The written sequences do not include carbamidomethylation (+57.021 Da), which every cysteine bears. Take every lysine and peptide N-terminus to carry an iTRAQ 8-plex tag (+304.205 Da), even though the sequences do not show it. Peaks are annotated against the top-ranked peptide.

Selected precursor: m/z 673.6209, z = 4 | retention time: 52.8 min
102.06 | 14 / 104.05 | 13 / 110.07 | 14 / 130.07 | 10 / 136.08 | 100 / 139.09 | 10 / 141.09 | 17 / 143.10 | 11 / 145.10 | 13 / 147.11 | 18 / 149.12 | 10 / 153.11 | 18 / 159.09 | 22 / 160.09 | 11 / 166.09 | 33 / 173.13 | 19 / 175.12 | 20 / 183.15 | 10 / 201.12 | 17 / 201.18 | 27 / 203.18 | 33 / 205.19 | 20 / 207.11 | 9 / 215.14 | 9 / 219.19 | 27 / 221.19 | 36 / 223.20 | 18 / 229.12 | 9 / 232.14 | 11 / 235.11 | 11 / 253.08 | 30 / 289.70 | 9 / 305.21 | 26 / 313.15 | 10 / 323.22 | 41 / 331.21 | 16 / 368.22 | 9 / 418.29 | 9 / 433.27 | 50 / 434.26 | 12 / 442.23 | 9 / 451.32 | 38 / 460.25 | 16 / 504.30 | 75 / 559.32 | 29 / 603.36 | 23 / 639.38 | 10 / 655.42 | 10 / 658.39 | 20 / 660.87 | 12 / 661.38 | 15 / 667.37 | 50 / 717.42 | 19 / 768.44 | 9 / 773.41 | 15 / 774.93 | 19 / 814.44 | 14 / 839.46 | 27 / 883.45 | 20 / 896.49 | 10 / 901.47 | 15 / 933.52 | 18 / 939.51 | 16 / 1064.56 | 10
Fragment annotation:
175.12 y1 +R
232.14 y2 +G
331.21 y3 +V
460.25 y4 +E
559.32 y5 +V
658.39 y6 +V
773.41 y7 +D
603.36 y8^2 +K
660.87 y9^2 +D
717.42 y10^2 +L
774.93 y11^2 +D
839.46 y12^2 +E
939.51 y14^2 +SL
433.27 b1 +Q
504.30 b2 +A
667.37 b3 +Y
814.44 b4 +F
901.47 b5 +S
883.45 b5-18
639.38 a3
173.13 int SL-28
201.12 int SL
207.11 int AY-28
229.12 int DL
235.11 int AY
102.06 Imm-E
136.08 Imm-Y
661.38 y9^2+i
Sequences that fit:
1. QAYFSLEDLDKDVVEVGR [secure]
Modifications: only the fixed ones | Calculated monoisotopic mass: 2690.4377 Da | Explained intensity: 52% | Bonds covered: 17 of 17 | From protein: Uncharacterized protein (C7M84_002114, A0A3R7PWD6) | Protein positions: 511-528 | Organism: Penaeus vannamei | Order not fixed by the main ion series: none

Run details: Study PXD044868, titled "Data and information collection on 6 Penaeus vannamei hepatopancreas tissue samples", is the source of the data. Taxon: Penaeus vannamei. Sample conditions: material: hepatopancreas; treatment: white spot syndrome virus infection; time: 12 h post infection. Protein digestion was performed with trypsin. These spectra were measured on Q Exactive HF.